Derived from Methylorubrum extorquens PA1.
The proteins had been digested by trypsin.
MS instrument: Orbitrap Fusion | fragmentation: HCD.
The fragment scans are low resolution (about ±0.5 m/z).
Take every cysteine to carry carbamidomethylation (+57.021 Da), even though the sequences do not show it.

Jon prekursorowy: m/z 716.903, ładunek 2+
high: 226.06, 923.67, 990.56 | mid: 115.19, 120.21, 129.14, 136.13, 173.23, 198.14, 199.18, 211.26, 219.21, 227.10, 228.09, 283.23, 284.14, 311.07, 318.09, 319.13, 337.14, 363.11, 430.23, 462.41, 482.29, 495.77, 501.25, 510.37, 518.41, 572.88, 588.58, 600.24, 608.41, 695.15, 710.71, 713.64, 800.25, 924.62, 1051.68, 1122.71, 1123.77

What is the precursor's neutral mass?
A neutral mass of 1431.791 Da follows from (m/z − 1.00728) × 2.

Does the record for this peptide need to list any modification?
The answer is no.

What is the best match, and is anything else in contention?
* FYAGAPLIVAPGTR: high, 99%

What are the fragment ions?
136.13 → Imm-Y
283.23 → a2
311.07 → b2
430.23 → y4
462.41 → y9^2+
482.29 → a5
501.25 → y5
510.37 → b5
600.24 → y6
713.64 → y7
923.67 → y9
924.62 → y9 iso1
1051.68 → y11
1122.71 → y12
1123.77 → y12 iso1

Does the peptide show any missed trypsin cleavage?
No site was missed.